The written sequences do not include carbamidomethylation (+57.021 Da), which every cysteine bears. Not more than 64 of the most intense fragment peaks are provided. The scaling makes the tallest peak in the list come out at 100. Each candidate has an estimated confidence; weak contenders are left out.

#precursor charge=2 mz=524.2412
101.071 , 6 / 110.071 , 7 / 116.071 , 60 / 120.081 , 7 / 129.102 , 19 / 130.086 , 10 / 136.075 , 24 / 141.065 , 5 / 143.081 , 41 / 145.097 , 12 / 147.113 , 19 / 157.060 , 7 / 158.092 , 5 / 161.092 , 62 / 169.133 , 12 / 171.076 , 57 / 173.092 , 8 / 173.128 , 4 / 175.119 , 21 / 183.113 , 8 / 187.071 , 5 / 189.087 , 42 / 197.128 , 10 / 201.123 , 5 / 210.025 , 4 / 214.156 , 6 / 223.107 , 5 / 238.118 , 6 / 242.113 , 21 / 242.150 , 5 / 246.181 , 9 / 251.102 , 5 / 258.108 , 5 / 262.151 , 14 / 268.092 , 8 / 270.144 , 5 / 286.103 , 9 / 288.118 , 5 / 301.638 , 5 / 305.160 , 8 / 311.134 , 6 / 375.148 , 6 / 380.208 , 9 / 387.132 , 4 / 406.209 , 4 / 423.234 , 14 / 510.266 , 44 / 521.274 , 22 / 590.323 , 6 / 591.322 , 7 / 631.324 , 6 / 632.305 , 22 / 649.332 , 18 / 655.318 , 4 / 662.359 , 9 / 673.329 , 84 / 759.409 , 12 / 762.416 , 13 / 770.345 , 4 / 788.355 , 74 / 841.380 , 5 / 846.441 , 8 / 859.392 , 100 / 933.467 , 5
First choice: STADYSTFR - 99%
Formula: C45H66N12O17; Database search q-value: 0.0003; Order not fixed by the main ion series: S1-T2, T7-F8
Matched peaks: 175.119 (y1 +R); 423.234 (y3 +TF); 510.266 (y4 +S); 673.329 (y5 +Y); 788.355 (y6 +D); 859.392 (y7 +A); 189.087 (b2 +ST); 375.148 (b4 +AD); 158.092 (y1-NH3); 305.160 (y2-NH3); 406.209 (y3-NH3); 655.318 (y5-H2O); 770.345 (y6-H2O); 841.380 (y7-H2O); 171.076 (b2-H2O); 242.113 (b3-H2O); 161.092 (a2); 145.097 (internal TA-CO); 173.092 (internal TA); 187.071 (internal AD); 223.107 (internal YS-CO); 251.102 (internal YS); 288.118 (internal TAD); 120.081 (Imm-F); 136.075 (Imm-Y)

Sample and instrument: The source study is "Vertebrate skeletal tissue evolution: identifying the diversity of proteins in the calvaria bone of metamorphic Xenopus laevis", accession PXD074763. The sample is from Xenopus laevis. Conditions of this sample: material: calvaria bone (frontoparietal); time: stage NF60 (metamorphic tadpole). Protein digestion was performed with trypsin. Instrument: Q Exactive HF-X (fragmentation by HCD).